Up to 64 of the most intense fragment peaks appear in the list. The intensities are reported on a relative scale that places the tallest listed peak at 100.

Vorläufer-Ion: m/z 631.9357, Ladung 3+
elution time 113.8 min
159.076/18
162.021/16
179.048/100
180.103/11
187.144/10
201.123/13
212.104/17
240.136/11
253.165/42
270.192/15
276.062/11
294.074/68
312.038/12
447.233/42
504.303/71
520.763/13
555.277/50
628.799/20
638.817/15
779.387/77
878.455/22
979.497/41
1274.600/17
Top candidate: LRPHPYEFSM[Oxidation]YYDC[Carbamidomethyl]
ID confidence: confident, 99%
PTMs: oxidation on M10 and carbamidomethylation on C14 | Molecular formula: C86H116N20O25S2 | Error: -0.5 ppm | Matched intensity: 63% | Cleavages seen: 7 of 13 | Observed mass: 1892.785 Da | Residues the ladder does not order: L1-R2, P3-H4, P5-E7, S9-M10
Peak labels:
y1+	179.048
b4+	504.303
y2+	294.074
b9-H2O++	555.277
b2-NH3+	253.165
b7++	447.233
b10-H2O++	628.799
b10+	1274.600
b2+	270.192
b8++	520.763
y2-H2O+	276.062

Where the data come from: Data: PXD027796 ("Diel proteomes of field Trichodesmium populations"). Sample conditions: organism: Trichodesmium; material: colonies of mixed morphology; setting: open ocean surface, subtropical Atlantic; extract: SDS protein extract, tryptic digest. Enzymatic digestion was performed using trypsin. Note that the instrument was Q Exactive HF.